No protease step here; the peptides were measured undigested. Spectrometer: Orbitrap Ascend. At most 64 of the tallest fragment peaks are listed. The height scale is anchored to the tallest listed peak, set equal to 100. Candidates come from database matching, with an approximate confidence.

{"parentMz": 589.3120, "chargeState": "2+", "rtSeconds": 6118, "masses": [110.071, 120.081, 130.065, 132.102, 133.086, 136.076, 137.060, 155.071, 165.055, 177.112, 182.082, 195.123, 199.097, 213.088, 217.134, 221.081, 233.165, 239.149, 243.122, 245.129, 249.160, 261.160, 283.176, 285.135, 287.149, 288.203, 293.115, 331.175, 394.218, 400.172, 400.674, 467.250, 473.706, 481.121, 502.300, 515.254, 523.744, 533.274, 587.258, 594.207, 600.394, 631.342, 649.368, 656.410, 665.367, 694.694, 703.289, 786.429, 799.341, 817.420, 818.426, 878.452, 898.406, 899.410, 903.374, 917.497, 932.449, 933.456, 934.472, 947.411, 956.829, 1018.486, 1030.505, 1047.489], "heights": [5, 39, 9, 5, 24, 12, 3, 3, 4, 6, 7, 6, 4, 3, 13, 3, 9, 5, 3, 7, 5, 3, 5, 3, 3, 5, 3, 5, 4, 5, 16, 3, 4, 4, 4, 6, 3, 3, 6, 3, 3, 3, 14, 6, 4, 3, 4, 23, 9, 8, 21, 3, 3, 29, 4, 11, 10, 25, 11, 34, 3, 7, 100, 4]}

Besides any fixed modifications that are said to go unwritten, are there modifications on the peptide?
No, none to report.

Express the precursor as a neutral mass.
M = (m/z − 1.00728) × 2 = 1176.609 Da.

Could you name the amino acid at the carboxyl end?
L/I, that is, leucine or isoleucine.

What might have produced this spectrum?
FPFHFVDRL 0.99

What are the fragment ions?
y1: 132.102
y2: 288.203
y4: 502.300
y5: 649.368
y6: 786.429
y7^2: 467.250
b2: 245.129
b8-NH3^2: 515.254
a2: 217.134
immonium H: 110.071
immonium F: 120.081